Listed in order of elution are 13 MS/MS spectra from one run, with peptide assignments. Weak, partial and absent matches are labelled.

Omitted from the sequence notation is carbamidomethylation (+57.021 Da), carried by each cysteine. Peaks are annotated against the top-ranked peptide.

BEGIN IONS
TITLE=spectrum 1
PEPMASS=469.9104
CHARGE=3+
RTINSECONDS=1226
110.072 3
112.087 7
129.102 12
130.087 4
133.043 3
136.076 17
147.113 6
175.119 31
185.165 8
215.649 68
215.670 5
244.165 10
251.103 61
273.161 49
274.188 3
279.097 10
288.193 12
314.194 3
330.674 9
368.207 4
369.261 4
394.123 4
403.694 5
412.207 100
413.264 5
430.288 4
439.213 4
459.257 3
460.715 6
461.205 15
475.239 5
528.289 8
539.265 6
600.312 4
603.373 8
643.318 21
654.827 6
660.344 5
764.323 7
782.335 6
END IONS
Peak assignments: 147.113 [y1] | 244.165 [y2] | 459.257 [y5] | 654.827 [y12^2] | 369.261 [b3] | 603.373 [b5] | 475.239 [b8^2] | 539.265 [b10^2] | 129.102 [y1-H2O] | 130.087 [y1-NH3] | 185.165 [a2] | 110.072 [H immonium] | 112.087 [R-NH3 immonium] | 133.043 [C(cam) immonium]
Sequence: VLRPHCGEAGSPK - very likely
Molecular formula: C59H98N20O18S
Explained intensity: 16%
Observed mass: 1406.709 Da

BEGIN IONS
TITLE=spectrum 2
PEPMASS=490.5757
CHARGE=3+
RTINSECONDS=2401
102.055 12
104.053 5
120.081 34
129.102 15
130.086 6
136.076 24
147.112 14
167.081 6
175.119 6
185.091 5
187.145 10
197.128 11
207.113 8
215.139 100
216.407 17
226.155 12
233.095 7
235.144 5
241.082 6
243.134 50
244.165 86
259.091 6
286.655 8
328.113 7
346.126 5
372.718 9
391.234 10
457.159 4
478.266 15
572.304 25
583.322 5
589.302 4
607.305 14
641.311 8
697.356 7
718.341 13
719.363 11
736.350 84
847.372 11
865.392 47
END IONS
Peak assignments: 147.112 [y1] | 641.311 [y5] | 215.139 [b2] | 583.322 [b5] | 697.356 [b6] | 129.102 [y1-H2O] | 130.086 [y1-NH3] | 197.128 [b2-H2O] | 187.145 [a2] | 102.055 [E immonium] | 104.053 [M immonium] | 136.076 [Y immonium]
Sequence: TIRPDNMTEYTK picked at isotope +1 - likely
Observed mass: 1468.705 Da (M+1 peak)

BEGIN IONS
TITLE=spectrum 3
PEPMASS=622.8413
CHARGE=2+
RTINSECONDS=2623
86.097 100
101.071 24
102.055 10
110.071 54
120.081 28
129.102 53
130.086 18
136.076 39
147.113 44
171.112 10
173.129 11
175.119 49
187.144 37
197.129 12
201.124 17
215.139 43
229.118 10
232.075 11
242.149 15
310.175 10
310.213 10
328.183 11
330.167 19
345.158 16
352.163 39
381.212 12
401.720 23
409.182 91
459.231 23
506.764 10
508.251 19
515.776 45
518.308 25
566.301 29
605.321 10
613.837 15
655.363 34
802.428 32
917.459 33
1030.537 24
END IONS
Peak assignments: 175.119 [y1] | 518.308 [y4] | 655.363 [y5] | 328.183 [y5^2] | 802.428 [y6] | 401.720 [y6^2] | 917.459 [y7] | 459.231 [y7^2] | 1030.537 [y8] | 515.776 [y8^2] | 566.301 [y9^2] | 215.139 [b2] | 506.764 [y8-H2O^2] | 197.129 [b2-H2O] | 310.213 [b3-H2O] | 187.144 [a2] | 613.837 [precursor-H2O^2] | 201.124 [int(LD-CO)] | 229.118 [int(LD)] | 330.167 [int(TLD)] | 86.097 [L/I immonium] | 110.071 [H immonium] | 120.081 [F immonium]
Sequence: LTLDFHSNK(+14.02)R - very likely
Molecular formula: C55H89N17O16
Explained intensity: 61%
Observed mass: 1243.668 Da

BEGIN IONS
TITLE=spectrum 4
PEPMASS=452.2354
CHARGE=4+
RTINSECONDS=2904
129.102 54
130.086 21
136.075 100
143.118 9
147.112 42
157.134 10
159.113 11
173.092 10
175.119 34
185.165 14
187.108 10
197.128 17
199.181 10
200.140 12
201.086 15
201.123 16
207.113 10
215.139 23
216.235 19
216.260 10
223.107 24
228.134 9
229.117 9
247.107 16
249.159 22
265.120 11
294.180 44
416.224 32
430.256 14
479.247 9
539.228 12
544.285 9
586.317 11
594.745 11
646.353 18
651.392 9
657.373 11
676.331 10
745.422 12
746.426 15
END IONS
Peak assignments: 175.119 [y1] | 416.224 [y4] | 544.285 [y5] | 657.373 [y6] | 479.247 [y8^2] | 586.317 [y10^2] | 249.159 [a2] | 136.075 [Y immonium]
Sequence: YLDN(+0.98)KTIYHIQPSGR - likely
Observed mass: 1804.912 Da

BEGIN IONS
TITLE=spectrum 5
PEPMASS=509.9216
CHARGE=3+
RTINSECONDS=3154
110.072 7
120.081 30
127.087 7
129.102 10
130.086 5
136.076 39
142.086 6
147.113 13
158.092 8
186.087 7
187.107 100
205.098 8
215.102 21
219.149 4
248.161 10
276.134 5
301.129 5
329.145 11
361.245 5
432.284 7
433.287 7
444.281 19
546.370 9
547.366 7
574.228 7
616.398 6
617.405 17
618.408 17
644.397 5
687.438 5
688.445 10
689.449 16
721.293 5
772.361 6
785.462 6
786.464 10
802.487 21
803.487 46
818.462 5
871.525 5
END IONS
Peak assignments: 147.113 [y1] | 248.161 [y2] | 444.281 [y4] | 301.129 [b2] | 574.228 [b5] | 721.293 [b6] | 129.102 [y1-H2O] | 130.086 [y1-NH3] | 110.072 [H immonium] | 120.081 [F immonium] | 136.076 [Y immonium]
Sequence: HYTGDFTYVPVTK - very likely
Molecular formula: C72H102N16O21
Explained intensity: 28%
Observed mass: 1526.743 Da

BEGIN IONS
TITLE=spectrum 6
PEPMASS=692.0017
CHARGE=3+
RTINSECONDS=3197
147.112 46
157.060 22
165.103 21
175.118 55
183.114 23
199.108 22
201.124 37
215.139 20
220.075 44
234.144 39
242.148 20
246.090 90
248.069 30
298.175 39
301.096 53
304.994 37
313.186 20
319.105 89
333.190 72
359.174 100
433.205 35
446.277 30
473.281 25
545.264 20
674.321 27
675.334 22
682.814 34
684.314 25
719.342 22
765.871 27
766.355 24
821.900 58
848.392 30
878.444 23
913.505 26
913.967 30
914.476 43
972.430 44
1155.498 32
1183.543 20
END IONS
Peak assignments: 147.112 [y1] | 234.144 [y2] | 913.505 [y9] | 821.900 [y15^2] | 878.444 [y16^2] | 913.967 [y17^2] | 248.069 [b2] | 319.105 [b3] | 301.096 [b3-H2O] | 220.075 [a2] | 914.476 [y17^2 isotope]
Sequence: CSAIICMSHTGTTGHLLSK - very likely
Molecular formula: C85H144N26O28S3
Explained intensity: 33%
Observed mass: 2072.983 Da

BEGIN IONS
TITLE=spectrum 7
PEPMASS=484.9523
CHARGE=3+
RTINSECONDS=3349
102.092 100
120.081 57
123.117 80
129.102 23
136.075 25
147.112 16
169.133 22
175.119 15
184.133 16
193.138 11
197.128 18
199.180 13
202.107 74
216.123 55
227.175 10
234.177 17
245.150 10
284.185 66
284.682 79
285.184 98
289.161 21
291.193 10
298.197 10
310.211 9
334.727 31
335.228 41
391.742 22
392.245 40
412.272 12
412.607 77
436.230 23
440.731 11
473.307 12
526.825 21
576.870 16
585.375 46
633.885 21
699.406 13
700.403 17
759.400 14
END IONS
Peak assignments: 147.112 [y1] | 473.307 [y4] | 759.400 [y7] | 197.128 [b2] | 310.211 [b3] | 129.102 [y1-H2O] | 169.133 [a2]
Sequence: PVILASLGNDPTKK - likely
Observed mass: 1451.835 Da

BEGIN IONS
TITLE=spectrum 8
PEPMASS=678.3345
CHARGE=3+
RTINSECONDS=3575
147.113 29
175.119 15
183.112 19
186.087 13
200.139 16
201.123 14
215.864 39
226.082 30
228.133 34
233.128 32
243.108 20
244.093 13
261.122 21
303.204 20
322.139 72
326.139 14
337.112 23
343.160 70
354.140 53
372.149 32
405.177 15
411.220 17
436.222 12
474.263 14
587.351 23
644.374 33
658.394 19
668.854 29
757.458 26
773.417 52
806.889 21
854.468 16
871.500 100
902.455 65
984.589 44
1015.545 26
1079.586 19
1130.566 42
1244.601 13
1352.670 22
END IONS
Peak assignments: 147.113 [y1] | 436.222 [y4] | 1352.670 [y13] | 806.889 [y15^2] | 322.139 [b3] | 261.122 [y2-NH3]
Sequence: TGYVPYPAGGLSYRN(+0.98)GTMK - toss-up
Observed mass: 2031.982 Da

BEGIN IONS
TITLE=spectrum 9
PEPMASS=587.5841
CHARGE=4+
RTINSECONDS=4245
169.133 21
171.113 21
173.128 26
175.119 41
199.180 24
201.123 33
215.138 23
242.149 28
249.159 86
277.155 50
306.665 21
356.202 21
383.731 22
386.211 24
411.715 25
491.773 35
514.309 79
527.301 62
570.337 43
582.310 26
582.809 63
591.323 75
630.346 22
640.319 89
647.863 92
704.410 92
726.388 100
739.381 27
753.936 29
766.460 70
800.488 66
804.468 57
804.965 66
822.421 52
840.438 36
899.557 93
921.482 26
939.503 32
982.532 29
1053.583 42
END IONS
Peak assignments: 175.119 [y1] | 386.211 [y3] | 514.309 [y4] | 726.388 [y6] | 982.532 [y9] | 491.773 [y9^2] | 1053.583 [y10] | 527.301 [y10^2] | 591.323 [y11^2] | 647.863 [y12^2] | 704.410 [y13^2] | 753.936 [y14^2] | 804.468 [y15^2] | 640.319 [b6] | 739.381 [b7] | 840.438 [b8] | 939.503 [b9] | 582.310 [y11-H2O^2] | 582.809 [y11-NH3^2] | 822.421 [b8-H2O] | 411.715 [b8-H2O^2] | 921.482 [b9-H2O] | 173.128 [int(VT-CO)] | 201.123 [int(VT)] | 242.149 [int(LQ)] | 804.965 [y15^2 isotope]
Sequence: FGHANIVTVLLQAGAKPDKPNR picked at isotope +1 - near certain
Molecular formula: C105H172N32O29
Explained intensity: 69%
Observed mass: 2346.307 Da (M+1 peak)

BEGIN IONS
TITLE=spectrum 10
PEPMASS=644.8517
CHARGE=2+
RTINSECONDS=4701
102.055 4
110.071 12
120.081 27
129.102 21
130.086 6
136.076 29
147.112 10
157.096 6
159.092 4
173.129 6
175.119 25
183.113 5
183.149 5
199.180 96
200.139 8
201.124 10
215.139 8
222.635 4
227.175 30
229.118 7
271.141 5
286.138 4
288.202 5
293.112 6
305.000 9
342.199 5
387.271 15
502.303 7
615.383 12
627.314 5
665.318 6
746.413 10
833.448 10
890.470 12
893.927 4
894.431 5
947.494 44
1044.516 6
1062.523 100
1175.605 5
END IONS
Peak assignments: 175.119 [y1] | 502.303 [y4] | 615.383 [y5] | 746.413 [y6] | 833.448 [y7] | 890.470 [y8] | 947.494 [y9] | 1062.523 [y10] | 1175.605 [y11] | 227.175 [b2] | 342.199 [b3] | 1044.516 [y10-H2O] | 199.180 [a2] | 201.124 [int(LD-CO)] | 229.118 [int(LD)] | 286.138 [int(LDG)]
Sequence: LLDGGSMLD(+14.02)VVR - toss-up; LLDGGSMLDVVR(+14.02) - long shot
Same sequence; the site is what is uncertain.
Observed mass: 1287.689 Da

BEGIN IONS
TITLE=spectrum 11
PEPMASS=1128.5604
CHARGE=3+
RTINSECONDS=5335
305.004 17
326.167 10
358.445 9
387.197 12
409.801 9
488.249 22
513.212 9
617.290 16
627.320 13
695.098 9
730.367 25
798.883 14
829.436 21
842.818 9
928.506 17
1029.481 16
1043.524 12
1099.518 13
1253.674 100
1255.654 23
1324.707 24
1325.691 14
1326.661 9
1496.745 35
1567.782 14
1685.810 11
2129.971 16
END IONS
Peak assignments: 387.197 [y3] | 488.249 [y4] | 617.290 [y5] | 730.367 [y6] | 829.436 [y7] | 928.506 [y8] | 1043.524 [y9] | 1253.674 [y11] | 1324.707 [y12] | 1496.745 [y14] | 1567.782 [y15] | 1685.810 [b16] | 1029.481 [b20^2] | 1326.661 [b26^2] | 627.320 [b6-H2O] | 798.883 [b15-H2O^2]
Sequence: APLFESAPTHFTVDTAEAGDAPLDVVIETPDR picked at isotope +2 - very likely
Molecular formula: C150H229N37O52
Explained intensity: 73%
Observed mass: 3382.659 Da (M+2 peak)

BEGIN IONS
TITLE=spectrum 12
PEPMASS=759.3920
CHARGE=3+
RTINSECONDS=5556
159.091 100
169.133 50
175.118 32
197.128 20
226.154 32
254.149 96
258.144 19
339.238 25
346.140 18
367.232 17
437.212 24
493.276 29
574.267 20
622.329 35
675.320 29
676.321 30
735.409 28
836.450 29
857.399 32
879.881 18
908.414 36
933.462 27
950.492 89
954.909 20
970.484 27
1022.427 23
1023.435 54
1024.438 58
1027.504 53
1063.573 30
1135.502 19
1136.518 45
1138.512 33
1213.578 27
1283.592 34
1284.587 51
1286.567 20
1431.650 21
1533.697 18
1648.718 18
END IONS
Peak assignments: nothing assigned
Sequence: no confident match
Observed mass: 2275.154 Da

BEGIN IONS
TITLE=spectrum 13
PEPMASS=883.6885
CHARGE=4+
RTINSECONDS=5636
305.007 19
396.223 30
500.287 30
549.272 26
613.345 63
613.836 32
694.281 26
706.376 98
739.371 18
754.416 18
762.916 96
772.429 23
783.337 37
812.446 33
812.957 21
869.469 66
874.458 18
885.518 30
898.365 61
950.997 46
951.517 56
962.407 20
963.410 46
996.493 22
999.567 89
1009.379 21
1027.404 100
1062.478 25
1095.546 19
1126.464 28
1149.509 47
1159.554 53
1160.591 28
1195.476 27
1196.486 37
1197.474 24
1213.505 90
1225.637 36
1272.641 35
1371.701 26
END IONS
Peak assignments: 549.272 [y4] | 772.429 [b7] | 885.518 [b8] | 999.567 [b9] | 500.287 [b9^2] | 1225.637 [b11] | 613.345 [b11^2] | 706.376 [b12^2] | 762.916 [b13^2] | 812.446 [b14^2] | 869.469 [b15^2] | 950.997 [b16^2] | 754.416 [b13-NH3^2] | 739.371 [int(PEWLVN)]
Sequence: AIVHTHLLNPEWLVNYFGTLSIEDSMECLK picked at isotope +2 - very likely
Molecular formula: C160H245N39O47S2
Explained intensity: 41%
Observed mass: 3530.725 Da (M+2 peak)

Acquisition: Cleaved with trypsin. These are HCD spectra acquired on Q Exactive HF-X.